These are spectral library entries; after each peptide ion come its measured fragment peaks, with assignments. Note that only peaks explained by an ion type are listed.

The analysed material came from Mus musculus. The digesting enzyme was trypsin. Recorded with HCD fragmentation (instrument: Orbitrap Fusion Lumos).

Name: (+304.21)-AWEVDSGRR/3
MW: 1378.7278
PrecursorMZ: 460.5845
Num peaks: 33
102.06 100 immonium E
112.09 116 immonium R-17
158.09 65 y1-17
159.09 274 immonium W
175.12 559 y1
229.63 75 y4-17(2+)
238.14 999 y4(2+)
295.65 57 y5(2+)
301.16 56 int SGR
305.22 91 whole tag
316.13 74 int WE
345.19 206 y6(2+)
348.26 77 a1
371.22 90 y3-17
376.25 427 b1
416.19 48 int DSGR
454.58 42 p-18(3+)
458.25 223 y4-17
475.27 254 y4
502.75 110 y8(2+)
534.34 67 a2
562.33 320 b2
572.29 48 y5-18
573.28 242 y5-17
590.30 127 y5
672.34 145 y6-17
689.37 71 y6
691.38 399 b3
801.38 110 y7-17
818.41 55 y7
905.47 101 b5
987.47 150 y8-17
1004.49 65 y8
Probability correct: 99%

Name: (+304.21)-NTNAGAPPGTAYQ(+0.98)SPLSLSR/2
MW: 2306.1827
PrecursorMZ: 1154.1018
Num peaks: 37
175.12 182 y1
245.12 63 y2-17
262.15 88 y2
298.18 82 int SPL
305.21 115 whole tag
353.18 94 int PPGT
375.24 89 y3
391.26 92 a1
419.26 359 b1
462.27 128 y4
492.31 90 a2
520.31 180 b2
606.35 73 a3
634.35 437 b3
672.40 219 y6
677.39 122 a4
705.39 306 b4
737.88 86 y14(2+)
738.38 150 y14(2+) 13C
745.38 98 b5-17
759.44 381 y7
762.41 820 b5
805.45 363 a6
816.42 134 b6-17
833.45 999 b6
888.48 85 y8
1051.55 122 y9
1122.58 115 y10
1145.59 154 p-17(2+)
1280.66 181 y12
1377.71 232 y13
1457.74 130 y14-17
1474.76 687 y14
1475.76 800 y14 13C
1602.82 89 y16
1673.84 98 y17
1888.96 94 y19
Probability correct: 99%

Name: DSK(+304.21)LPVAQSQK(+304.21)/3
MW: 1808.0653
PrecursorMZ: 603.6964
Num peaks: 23
268.17 175 int PVA
305.21 372 whole tag
309.18 102 b3-18(2+)
388.73 93 y4-18(2+)
396.22 84 int PVAQ
423.26 76 b5(2+)
451.32 763 y1
562.35 188 y2-17
579.38 328 y2
607.38 109 a3
617.36 167 b3-18
633.43 108 int SK(+304.21)L
635.37 999 b3
666.41 830 y3
720.46 206 a4
748.45 761 b4
776.46 66 y4-18
777.45 185 y4-17
794.47 234 y4
865.51 275 y5
944.58 102 b6
964.58 69 y6
1061.63 123 y7
Probability correct: 99%

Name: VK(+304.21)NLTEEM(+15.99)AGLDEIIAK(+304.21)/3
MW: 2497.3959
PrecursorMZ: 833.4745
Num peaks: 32
171.11 72 int GL
219.08 78 int M(+15.99)A
245.08 90 int DE
259.08 80 int EM(+15.99)-18
277.09 65 int EM(+15.99)
305.22 172 whole tag
388.12 76 int EEM(+15.99)-18
406.13 58 int EEM(+15.99)
451.32 635 y1
486.30 56 b6-18(2+)
522.36 999 y2
532.38 161 b2
547.35 80 int K(+304.21)N
624.34 60 b8-18(2+)
633.34 71 b8(2+)
635.44 799 y3
646.42 168 b3
660.44 65 int K(+304.21)NL
688.37 85 b10-18(2+)
697.37 110 b10(2+)
731.51 87 a4
748.52 259 y4
759.50 180 b4
842.54 53 b5-18
859.56 68 y5-18
860.55 173 b5
866.94 52 b13-18(2+)
877.57 86 y5
989.60 207 b6
1118.64 195 b7
1162.70 77 y8
1265.67 80 b8
Probability correct: 99%